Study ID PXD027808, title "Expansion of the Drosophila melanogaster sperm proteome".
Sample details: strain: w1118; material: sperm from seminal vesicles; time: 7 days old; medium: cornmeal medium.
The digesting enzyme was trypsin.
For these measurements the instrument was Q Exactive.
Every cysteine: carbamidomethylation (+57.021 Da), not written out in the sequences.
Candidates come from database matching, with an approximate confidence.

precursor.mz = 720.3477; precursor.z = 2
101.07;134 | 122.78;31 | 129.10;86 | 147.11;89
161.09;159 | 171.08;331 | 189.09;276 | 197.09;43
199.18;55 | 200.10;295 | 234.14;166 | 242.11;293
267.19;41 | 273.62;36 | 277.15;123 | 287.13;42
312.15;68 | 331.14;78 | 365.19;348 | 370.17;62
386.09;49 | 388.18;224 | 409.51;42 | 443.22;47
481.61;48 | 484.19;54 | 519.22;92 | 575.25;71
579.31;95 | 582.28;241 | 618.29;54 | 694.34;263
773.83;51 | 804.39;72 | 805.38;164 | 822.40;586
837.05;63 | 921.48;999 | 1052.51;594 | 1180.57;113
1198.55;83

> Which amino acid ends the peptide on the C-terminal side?
K, lysine.

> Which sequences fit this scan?
TSAQMVQDTIMSK
Certainty: 99%

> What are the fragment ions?
101.07 Imm-Q, 129.10 y1-H2O, 147.11 y1, 161.09 a2, 171.08 b2-H2O, 189.09 b2, 200.10 AQ internal, 234.14 y2, 242.11 b3-H2O, 287.13 SAQ internal, 331.14 AQM internal, 365.19 y3, 370.17 b4-H2O, 388.18 b4, 519.22 b5, 579.31 y5, 582.28 y10-NH3++, 618.29 b6, 694.34 y6, 804.39 y7-H2O, 805.38 y7-NH3, 822.40 y7, 921.48 y8, 1052.51 y9, 1180.57 y10

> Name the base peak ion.
It is y8 at m/z 921.48: the last 8 residues (VQDTIMSK), charge 1+.

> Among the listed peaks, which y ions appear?
y1, y2, y3, y5, y6, y7, y8, y9 and y10.

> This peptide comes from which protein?
Dynein, axonemal, heavy chain 3, isoform D (Dnah3, Q9VZ77), residues 2324 to 2336.